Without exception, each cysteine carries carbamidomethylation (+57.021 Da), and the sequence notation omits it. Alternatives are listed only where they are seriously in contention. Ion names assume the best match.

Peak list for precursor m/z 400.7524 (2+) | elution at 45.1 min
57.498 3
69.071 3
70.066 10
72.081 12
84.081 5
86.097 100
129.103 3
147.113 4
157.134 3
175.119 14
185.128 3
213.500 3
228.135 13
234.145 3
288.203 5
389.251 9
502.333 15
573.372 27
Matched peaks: 175.12 [y1] | 288.20 [y2] | 389.25 [y3] | 502.33 [y4] | 573.37 [y5] | 228.14 [b3] | 157.13 [internal IA-CO] | 185.13 [internal IA] | 86.10 [imm L/I]
Top hit: GGIALTIR
ID confidence: high, 99%
Lower-ranked matches: -
Modifications: none
Molecular formula: C35H65N11O10
Precursor error: -1.7 ppm
Matched intensity: 81%
Backbone bonds with an ion: 5 of 7
Observed mass: 799.490 Da
Order not shown by the fragments: G1-I3

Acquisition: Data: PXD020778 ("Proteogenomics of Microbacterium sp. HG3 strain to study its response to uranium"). The sample was taken from Microbacterium sp. Digestion was done with trypsin. Instrument | Q Exactive HF.